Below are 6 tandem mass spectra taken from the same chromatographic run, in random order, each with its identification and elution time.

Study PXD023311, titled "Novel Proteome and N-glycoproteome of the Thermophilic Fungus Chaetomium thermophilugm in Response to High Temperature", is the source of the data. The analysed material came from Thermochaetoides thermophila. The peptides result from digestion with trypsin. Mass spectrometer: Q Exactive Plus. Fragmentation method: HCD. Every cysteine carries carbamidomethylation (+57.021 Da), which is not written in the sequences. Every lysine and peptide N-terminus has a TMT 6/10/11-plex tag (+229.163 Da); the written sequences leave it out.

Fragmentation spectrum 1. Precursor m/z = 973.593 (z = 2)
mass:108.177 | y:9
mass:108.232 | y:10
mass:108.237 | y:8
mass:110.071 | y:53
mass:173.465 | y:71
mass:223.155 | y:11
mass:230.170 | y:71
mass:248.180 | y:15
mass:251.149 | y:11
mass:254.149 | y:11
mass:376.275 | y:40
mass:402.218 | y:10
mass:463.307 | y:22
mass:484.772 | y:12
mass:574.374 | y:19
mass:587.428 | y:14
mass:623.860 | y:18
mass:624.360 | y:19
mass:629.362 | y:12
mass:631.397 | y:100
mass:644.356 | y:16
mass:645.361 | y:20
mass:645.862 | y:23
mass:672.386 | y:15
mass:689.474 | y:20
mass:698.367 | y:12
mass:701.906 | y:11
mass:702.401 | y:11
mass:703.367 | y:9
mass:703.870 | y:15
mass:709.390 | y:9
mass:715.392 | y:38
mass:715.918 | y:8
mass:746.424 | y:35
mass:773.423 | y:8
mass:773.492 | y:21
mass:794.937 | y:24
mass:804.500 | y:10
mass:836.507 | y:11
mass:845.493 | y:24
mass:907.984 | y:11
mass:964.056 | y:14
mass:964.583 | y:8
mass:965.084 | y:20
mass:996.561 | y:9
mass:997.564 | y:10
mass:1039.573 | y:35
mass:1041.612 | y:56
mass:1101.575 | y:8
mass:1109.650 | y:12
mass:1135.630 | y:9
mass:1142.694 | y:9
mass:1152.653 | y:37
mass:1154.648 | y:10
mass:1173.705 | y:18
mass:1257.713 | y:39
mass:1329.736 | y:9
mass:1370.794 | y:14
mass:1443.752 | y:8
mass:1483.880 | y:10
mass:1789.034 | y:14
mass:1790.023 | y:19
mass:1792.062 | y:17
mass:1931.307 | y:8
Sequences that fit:
1. KADANAIDLISK, 0.99
Identified fragments:
| m/z | ion |
|---|---|
| 376.275 | y(1) |
| 463.307 | y(2) |
| 689.474 | y(4) |
| 804.500 | y(5) |
| 1173.705 | y(9) |
| 587.428 | b(1) |
| 773.492 | b(3) |
| 1142.694 | b(7) |
| 1257.713 | b(8) |
| 629.362 | b(8)++ |
| 1370.794 | b(9) |
| 1483.880 | b(10) |
| 964.583 | precursor-H2O++ |
| 965.084 | precursor-NH3++ |
| 230.170 | intact tag |
tR = 21.9 min

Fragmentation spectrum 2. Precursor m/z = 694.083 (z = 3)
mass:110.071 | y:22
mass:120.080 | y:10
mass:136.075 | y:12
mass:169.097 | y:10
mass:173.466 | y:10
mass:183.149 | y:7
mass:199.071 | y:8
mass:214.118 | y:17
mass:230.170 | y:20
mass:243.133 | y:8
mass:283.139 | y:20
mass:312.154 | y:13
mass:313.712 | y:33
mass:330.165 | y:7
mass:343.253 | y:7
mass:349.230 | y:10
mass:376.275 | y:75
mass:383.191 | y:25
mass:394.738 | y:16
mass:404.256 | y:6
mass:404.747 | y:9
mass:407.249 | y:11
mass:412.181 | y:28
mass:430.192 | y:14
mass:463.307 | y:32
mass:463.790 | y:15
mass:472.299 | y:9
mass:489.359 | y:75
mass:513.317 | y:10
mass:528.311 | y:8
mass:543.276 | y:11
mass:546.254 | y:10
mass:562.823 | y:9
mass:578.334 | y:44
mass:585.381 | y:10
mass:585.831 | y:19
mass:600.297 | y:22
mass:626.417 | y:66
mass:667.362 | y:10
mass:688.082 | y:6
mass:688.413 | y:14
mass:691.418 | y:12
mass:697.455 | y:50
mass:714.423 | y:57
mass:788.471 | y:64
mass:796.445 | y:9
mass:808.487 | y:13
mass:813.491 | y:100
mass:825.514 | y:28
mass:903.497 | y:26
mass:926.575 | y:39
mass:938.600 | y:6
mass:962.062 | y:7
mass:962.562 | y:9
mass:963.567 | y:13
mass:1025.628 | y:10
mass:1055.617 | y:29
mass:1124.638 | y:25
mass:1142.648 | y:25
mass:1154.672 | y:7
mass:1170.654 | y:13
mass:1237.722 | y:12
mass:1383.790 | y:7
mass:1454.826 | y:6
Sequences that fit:
1. IELEVLESLQAHLK, 0.99
Identified fragments:
| m/z | ion |
|---|---|
| 376.275 | y(1) |
| 489.359 | y(2) |
| 626.417 | y(3) |
| 313.712 | y(3)++ |
| 697.455 | y(4) |
| 349.230 | y(4)++ |
| 825.514 | y(5) |
| 938.600 | y(6) |
| 1025.628 | y(7) |
| 513.317 | y(7)++ |
| 1154.672 | y(8) |
| 343.253 | b(1) |
| 472.299 | b(2) |
| 585.381 | b(3) |
| 714.423 | b(4) |
| 813.491 | b(5) |
| 926.575 | b(6) |
| 1055.617 | b(7) |
| 1142.648 | b(8) |
| 1383.790 | b(10) |
| 1454.826 | b(11) |
| 796.445 | b(12)++ |
| 808.487 | y(5)-NH3 |
| 404.747 | y(5)-NH3++ |
| 1124.638 | b(8)-H2O |
| 1237.722 | b(9)-H2O |
| 688.082 | precursor-H2O+++ |
| 688.413 | precursor-NH3+++ |
| 243.133 | internal EL |
| 312.154 | internal LES-H2O |
| 330.165 | internal LES |
| 110.071 | immonium H |
| 230.170 | intact tag |
tR = 34.4 min

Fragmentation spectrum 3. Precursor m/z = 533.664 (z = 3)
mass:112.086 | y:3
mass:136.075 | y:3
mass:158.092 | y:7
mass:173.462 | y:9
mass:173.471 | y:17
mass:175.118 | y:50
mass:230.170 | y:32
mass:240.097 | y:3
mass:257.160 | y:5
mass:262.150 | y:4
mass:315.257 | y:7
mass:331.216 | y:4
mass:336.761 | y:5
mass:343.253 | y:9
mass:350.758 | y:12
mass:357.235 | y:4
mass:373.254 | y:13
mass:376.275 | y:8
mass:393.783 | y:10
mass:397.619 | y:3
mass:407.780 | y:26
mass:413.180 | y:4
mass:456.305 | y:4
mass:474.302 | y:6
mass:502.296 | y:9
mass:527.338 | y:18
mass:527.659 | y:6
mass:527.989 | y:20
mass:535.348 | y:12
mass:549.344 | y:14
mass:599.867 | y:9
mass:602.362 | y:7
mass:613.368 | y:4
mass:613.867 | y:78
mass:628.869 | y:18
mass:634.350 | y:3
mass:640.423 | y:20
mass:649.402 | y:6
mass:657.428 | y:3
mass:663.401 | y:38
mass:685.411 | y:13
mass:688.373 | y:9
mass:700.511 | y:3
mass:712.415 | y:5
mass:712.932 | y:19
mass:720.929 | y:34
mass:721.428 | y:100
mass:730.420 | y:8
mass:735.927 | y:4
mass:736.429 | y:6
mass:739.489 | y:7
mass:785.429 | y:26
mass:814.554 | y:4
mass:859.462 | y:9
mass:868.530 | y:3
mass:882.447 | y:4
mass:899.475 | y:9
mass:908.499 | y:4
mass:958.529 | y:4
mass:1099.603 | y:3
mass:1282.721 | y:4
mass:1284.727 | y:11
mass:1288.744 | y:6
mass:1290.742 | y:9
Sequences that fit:
1. IKNPWEVVR, 0.99
Identified fragments:
| m/z | ion |
|---|---|
| 175.118 | y(1) |
| 373.254 | y(3) |
| 502.296 | y(4) |
| 688.373 | y(5) |
| 785.429 | y(6) |
| 899.475 | y(7) |
| 628.869 | y(8)++ |
| 343.253 | b(1) |
| 700.511 | b(2) |
| 350.758 | b(2)++ |
| 814.554 | b(3) |
| 407.780 | b(3)++ |
| 456.305 | b(4)++ |
| 549.344 | b(5)++ |
| 613.867 | b(6)++ |
| 663.401 | b(7)++ |
| 712.932 | b(8)++ |
| 158.092 | y(1)-NH3 |
| 257.160 | y(2)-NH3 |
| 882.447 | y(7)-NH3 |
| 315.257 | a(1) |
| 527.659 | precursor-H2O+++ |
| 527.989 | precursor-NH3+++ |
| 413.180 | internal PWE |
| 112.086 | immonium R-NH3 |
| 230.170 | intact tag |
Apparently also in the isolation window: TPVIVEQQLVSR, charge 3, m/z 533.32; its peaks: y(2) 262.150, y(4) 474.302, b(3) 527.338, y(5) 602.362, b(4) 640.423, y(6) 730.420, b(5) 739.489, y(7) 859.462, b(6) 868.530, y(8) 958.529
tR = 22.3 min

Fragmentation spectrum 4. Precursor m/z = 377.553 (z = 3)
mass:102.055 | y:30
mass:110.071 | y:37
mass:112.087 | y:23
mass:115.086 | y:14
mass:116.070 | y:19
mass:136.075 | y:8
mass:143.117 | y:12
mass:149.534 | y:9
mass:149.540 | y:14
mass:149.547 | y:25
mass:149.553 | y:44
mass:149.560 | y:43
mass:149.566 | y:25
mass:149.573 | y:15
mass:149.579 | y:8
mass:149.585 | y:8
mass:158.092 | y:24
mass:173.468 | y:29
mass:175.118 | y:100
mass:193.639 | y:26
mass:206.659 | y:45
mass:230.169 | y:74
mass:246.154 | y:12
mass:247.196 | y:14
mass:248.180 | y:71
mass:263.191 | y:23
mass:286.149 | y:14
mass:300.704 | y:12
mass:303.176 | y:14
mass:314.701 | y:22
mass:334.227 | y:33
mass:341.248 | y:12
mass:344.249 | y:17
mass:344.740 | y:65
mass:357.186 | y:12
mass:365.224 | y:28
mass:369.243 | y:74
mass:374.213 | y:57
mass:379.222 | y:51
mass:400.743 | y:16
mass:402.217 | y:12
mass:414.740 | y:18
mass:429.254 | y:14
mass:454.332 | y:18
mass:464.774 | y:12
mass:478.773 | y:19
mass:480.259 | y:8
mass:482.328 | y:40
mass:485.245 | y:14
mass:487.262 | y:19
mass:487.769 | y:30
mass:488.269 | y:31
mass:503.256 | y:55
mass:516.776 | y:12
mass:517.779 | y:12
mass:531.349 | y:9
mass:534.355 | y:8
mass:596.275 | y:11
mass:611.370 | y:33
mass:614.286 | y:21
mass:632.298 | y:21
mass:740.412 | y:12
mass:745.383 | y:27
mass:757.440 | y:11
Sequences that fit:
1. RLEEAQR, 0.99
Identified fragments:
| m/z | ion |
|---|---|
| 175.118 | y(1) |
| 303.176 | y(2) |
| 374.213 | y(3) |
| 503.256 | y(4) |
| 632.298 | y(5) |
| 745.383 | y(6) |
| 193.639 | b(1)++ |
| 314.701 | b(3)++ |
| 757.440 | b(4) |
| 379.222 | b(4)++ |
| 414.740 | b(5)++ |
| 478.773 | b(6)++ |
| 158.092 | y(1)-NH3 |
| 286.149 | y(2)-NH3 |
| 357.186 | y(3)-NH3 |
| 485.245 | y(4)-H2O |
| 614.286 | y(5)-H2O |
| 482.328 | b(2)-NH3 |
| 611.370 | b(3)-NH3 |
| 740.412 | b(4)-NH3 |
| 102.055 | immonium E |
| 112.087 | immonium R-NH3 |
| 230.169 | intact tag |
tR = 7.0 min

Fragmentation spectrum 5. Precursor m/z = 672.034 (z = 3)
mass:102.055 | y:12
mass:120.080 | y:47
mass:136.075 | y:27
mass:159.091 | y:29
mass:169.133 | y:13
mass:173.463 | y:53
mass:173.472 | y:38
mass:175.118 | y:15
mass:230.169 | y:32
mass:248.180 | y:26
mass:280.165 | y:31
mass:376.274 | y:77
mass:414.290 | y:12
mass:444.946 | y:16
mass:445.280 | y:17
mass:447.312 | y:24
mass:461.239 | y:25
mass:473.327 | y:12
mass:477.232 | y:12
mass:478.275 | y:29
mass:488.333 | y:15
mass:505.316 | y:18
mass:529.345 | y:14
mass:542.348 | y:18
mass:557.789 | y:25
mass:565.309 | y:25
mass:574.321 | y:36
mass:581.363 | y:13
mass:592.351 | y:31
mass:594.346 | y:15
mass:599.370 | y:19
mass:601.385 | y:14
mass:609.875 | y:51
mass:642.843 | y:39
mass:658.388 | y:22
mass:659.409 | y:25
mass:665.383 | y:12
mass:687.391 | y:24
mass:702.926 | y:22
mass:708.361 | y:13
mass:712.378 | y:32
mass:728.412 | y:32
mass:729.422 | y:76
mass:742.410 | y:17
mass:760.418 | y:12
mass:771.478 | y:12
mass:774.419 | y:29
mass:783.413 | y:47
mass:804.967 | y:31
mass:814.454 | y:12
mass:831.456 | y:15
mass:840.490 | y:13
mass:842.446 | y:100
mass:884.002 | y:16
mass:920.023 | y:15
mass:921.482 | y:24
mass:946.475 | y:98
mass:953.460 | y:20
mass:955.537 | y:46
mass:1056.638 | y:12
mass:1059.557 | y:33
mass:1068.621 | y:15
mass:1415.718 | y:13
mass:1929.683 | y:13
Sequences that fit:
1. AIQGENIIYAFSGFVR, 0.99
Identified fragments:
| m/z | ion |
|---|---|
| 175.118 | y(1) |
| 478.275 | y(4) |
| 565.309 | y(5) |
| 712.378 | y(6) |
| 783.413 | y(7) |
| 946.475 | y(8) |
| 1059.557 | y(9) |
| 1415.718 | y(12) |
| 708.361 | y(12)++ |
| 414.290 | b(2) |
| 542.348 | b(3) |
| 599.370 | b(4) |
| 728.412 | b(5) |
| 842.446 | b(6) |
| 955.537 | b(7) |
| 1068.621 | b(8) |
| 581.363 | b(4)-H2O |
| 814.454 | a(6) |
| 102.055 | immonium E |
| 120.080 | immonium F |
| 136.075 | immonium Y |
| 230.169 | intact tag |
tR = 37.1 min

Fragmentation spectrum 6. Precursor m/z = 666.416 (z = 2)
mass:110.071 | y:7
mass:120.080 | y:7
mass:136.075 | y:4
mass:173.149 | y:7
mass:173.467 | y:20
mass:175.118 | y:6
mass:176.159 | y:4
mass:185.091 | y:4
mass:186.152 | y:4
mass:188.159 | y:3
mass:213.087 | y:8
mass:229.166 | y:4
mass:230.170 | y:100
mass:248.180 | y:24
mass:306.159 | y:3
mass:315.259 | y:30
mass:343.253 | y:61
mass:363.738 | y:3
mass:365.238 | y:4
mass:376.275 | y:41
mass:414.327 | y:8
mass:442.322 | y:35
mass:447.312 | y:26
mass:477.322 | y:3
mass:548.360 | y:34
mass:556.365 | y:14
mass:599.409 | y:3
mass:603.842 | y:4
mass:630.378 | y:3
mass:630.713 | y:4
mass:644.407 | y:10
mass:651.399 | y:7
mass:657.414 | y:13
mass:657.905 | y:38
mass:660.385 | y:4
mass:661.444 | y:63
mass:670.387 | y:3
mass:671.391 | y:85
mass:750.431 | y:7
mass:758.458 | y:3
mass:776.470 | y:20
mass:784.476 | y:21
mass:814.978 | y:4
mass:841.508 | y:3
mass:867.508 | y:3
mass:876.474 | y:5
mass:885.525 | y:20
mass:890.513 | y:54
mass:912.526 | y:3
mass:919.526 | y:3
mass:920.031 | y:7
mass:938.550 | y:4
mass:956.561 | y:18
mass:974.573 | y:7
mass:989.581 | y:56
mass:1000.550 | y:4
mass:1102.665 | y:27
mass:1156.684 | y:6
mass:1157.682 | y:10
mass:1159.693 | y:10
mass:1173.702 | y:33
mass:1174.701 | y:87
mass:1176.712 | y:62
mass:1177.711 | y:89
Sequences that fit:
1. LVNDLTAK, 0.99
Identified fragments:
| m/z | ion |
|---|---|
| 376.275 | y(1) |
| 447.312 | y(2) |
| 548.360 | y(3) |
| 661.444 | y(4) |
| 776.470 | y(5) |
| 890.513 | y(6) |
| 989.581 | y(7) |
| 343.253 | b(1) |
| 442.322 | b(2) |
| 556.365 | b(3) |
| 671.391 | b(4) |
| 784.476 | b(5) |
| 885.525 | b(6) |
| 956.561 | b(7) |
| 758.458 | y(5)-H2O |
| 867.508 | b(6)-H2O |
| 938.550 | b(7)-H2O |
| 315.259 | a(1) |
| 414.327 | a(2) |
| 657.414 | precursor-H2O++ |
| 657.905 | precursor-NH3++ |
| 230.170 | intact tag |
tR = 22.3 min